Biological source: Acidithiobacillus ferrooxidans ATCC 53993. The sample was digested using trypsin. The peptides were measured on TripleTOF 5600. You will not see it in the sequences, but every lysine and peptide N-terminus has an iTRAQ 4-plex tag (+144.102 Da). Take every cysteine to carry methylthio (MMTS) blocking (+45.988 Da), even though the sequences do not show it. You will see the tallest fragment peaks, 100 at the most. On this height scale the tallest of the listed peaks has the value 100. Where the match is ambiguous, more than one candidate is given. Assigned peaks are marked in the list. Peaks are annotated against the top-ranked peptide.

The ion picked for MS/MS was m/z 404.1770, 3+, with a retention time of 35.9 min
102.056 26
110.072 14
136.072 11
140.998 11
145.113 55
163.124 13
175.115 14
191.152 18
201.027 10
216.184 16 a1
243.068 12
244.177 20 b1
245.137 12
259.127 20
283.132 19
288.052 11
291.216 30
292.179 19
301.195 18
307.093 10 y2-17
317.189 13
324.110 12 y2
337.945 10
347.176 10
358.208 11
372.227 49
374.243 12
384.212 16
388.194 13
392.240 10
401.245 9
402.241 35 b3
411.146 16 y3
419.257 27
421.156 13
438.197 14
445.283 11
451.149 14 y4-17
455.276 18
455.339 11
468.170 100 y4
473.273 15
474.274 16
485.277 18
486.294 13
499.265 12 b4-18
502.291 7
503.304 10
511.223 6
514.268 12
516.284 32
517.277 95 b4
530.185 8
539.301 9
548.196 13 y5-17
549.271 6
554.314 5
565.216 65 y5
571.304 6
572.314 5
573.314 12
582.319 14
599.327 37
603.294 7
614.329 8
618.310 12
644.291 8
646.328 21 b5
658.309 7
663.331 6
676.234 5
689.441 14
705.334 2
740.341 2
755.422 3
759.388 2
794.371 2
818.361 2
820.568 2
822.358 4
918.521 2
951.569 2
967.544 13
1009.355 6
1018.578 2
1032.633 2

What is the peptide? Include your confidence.
  VTGDEPGSCR, 98%

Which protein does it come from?
CsoS2 (csoS2, Q9X5Z2), residues 378 to 387; number of other genes with the same peptide: 2.

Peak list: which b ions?
b1, b3, b4 and b5.

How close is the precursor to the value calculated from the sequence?
The error is -12.2 ppm relative to the theoretical m/z of 404.1819.

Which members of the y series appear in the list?
y2, y3, y4 and y5.